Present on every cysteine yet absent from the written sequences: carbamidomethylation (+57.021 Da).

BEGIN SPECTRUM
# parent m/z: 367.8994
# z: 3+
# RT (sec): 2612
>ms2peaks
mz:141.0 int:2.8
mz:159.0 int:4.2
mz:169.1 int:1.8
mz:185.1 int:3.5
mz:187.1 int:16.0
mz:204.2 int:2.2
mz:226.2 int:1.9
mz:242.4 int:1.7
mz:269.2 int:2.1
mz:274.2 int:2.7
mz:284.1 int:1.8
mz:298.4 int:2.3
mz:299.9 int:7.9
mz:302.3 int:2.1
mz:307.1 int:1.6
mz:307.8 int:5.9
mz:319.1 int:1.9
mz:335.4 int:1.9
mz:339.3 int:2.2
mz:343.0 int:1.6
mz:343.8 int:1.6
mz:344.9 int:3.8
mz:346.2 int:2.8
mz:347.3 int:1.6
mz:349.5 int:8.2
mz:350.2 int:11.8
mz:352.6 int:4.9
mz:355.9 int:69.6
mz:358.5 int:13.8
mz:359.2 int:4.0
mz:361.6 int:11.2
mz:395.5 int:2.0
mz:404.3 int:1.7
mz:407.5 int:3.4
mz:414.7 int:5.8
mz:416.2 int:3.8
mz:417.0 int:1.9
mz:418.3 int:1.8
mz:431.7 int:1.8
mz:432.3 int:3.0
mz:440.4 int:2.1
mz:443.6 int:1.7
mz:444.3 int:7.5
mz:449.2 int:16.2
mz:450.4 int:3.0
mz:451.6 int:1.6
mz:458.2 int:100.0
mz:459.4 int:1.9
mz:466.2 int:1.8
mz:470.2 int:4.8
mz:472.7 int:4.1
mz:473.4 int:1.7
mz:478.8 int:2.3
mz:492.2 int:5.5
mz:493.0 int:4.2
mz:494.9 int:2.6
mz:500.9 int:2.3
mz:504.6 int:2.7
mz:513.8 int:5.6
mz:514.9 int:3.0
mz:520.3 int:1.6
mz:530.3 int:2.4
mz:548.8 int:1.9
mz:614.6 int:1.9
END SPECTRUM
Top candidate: unidentified
Neutral mass: 1100.676 Da

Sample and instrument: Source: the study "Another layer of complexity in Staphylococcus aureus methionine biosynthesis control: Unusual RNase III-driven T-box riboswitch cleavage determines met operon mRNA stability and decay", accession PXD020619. Organism of origin: Staphylococcus aureus subsp. aureus str. Newman. Digestion was done with trypsin. Fragmented by CID. Fragment masses are of low resolution, good to about 0.5 m/z.